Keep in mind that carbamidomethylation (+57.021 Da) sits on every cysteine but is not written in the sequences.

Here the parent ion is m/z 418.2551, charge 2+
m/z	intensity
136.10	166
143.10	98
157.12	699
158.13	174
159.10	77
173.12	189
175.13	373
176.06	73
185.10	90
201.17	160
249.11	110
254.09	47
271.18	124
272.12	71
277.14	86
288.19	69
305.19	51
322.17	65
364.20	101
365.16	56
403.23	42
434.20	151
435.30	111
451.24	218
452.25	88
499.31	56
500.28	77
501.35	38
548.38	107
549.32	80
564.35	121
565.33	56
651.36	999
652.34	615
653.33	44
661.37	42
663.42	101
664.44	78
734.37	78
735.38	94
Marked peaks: imm. Y = 136.10, a2+ or y1-H2O+ = 157.12, y1+ = 175.13, b2+ = 185.10, b3-H2O+ = 254.09, y2-NH3+ = 271.18, b3+ = 272.12, y2+ = 288.19, y3-NH3+ = 434.20, y3+ = 451.24, y3+ M+1 = 452.25, b5+ = 548.38, y4+ = 564.35, y4+ M+1 = 565.33, y5+ = 651.36, b6+ = 661.37
Matches: {"AISIYLR": "99%"}
Precursor mass error: -0.8 ppm | Backbone bonds with an ion: 5 of 6 | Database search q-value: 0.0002 | Measured neutral mass: 834.496 Da | Stretches of unproven order: A1-I2

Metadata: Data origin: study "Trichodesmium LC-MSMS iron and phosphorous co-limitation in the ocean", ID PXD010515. Organism: Trichodesmium erythraeum IMS101. Experimental condition: strain: IMS101. Cleaved with trypsin. Recorded on Orbitrap Fusion. MS2 resolution: low (0.5 m/z tolerance).